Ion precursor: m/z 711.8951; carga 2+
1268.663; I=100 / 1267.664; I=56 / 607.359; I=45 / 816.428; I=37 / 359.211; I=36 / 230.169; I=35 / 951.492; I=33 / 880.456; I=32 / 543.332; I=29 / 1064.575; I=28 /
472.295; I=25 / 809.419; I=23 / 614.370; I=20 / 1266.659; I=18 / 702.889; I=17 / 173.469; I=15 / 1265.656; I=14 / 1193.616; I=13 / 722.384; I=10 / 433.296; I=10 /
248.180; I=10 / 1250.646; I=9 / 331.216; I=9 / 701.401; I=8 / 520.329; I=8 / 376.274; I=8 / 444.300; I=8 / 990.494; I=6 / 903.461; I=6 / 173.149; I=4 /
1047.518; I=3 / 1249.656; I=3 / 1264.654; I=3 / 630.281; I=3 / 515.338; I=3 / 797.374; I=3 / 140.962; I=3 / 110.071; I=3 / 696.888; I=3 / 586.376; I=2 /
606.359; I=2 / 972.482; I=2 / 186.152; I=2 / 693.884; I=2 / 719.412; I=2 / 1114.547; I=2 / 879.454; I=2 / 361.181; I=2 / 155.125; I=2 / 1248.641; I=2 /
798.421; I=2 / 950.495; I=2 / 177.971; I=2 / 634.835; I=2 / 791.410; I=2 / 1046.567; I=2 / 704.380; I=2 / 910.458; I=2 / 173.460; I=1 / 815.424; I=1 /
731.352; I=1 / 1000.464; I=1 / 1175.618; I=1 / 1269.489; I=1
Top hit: [TMT6plex]-ELAASDSSGK[TMT6plex] (99%)
PTMs: a TMT 6/10/11-plex tag on the N-terminus and a TMT 6/10/11-plex tag on K10 | Calculated monoisotopic mass: 1421.7768 Da | Error: -0.8 ppm | Share of listed intensity explained: 61% | Bond coverage: 9 of 9 | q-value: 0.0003 | Protein's organism: Chaetomium thermophilum | Order not shown by the fragments: none
Peak annotations: 230.169 intact tag, 331.216 a1, 359.211 b1, 376.274 y1, 433.296 y2, 444.300 a2, 472.295 b2, 515.338 a3, 520.329 y3, 543.332 b3, 586.376 a4, 607.359 y4, 614.370 b4, 701.401 b5, 702.889 prec-H2O++, 704.380 y5-H2O, 722.384 y5, 791.410 y6-H2O, 798.421 b6-H2O, 809.419 y6, 816.428 b6, 880.456 y7, 903.461 b7, 951.492 y8, 972.482 b8-H2O, 990.494 b8, 1046.567 y9-H2O, 1047.518 b9, 1064.575 y9

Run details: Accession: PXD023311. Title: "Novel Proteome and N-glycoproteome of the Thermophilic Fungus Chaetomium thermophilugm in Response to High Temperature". The sample is from Thermochaetoides thermophila. Sample details: strain: CGMCC 3.17990; material: mycelium; medium: CCM medium; time: 3 days growth; temperature: 30, 50 and 55 °C mixed in one TMT set; fraction: 8. The proteins had been digested by trypsin. Run on Q Exactive Plus, fragmented with HCD.